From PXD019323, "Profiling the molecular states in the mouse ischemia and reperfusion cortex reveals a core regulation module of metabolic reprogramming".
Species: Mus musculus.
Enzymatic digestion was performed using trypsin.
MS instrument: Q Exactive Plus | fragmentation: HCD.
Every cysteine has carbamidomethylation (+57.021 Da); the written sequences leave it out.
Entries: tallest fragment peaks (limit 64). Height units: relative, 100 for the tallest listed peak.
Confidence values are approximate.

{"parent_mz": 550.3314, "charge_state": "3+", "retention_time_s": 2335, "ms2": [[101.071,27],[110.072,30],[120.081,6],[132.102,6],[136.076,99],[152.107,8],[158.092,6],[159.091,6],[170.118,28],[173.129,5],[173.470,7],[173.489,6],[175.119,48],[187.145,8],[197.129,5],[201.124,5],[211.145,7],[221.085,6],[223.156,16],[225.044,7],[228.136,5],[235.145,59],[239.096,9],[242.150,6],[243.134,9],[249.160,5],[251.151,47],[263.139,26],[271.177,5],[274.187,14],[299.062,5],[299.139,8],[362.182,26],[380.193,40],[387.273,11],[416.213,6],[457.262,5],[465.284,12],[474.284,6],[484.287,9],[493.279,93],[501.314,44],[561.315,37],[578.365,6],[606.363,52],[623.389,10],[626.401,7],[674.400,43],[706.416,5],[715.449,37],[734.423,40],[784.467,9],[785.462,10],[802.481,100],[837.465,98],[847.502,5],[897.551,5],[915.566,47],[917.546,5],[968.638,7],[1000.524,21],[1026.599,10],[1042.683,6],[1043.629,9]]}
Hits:
  HLEILQLSK[hydroxyisobutyryl]NLVR: 90%
Modifications: hydroxyisobutyrylation on K9 | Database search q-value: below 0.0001 | Organism: Mus musculus | Residues whose order the peaks leave open: H1-L2
Explained peaks:
175.12,y1
274.19,y2
387.27,y3
501.31,y4
715.45,y5
802.48,y6
915.57,y7
1043.63,y8
251.15,b2
380.19,b3
493.28,b4
606.36,b5
734.42,b6
847.50,b7
158.09,y1-NH3
484.29,y4-NH3
784.47,y6-H2O
785.46,y6-NH3
897.55,y7-H2O
1026.60,y8-NH3
626.40,y10-H2O^2+
362.18,b3-H2O
223.16,a2
465.28,a4
578.37,a5
173.13,internal-LS-CO
201.12,internal-LS
228.14,internal-NL
242.15,internal-LQ
243.13,internal-LE
416.21,internal-SK[hydroxyisobutyryl]N
101.07,immonium Q
110.07,immonium H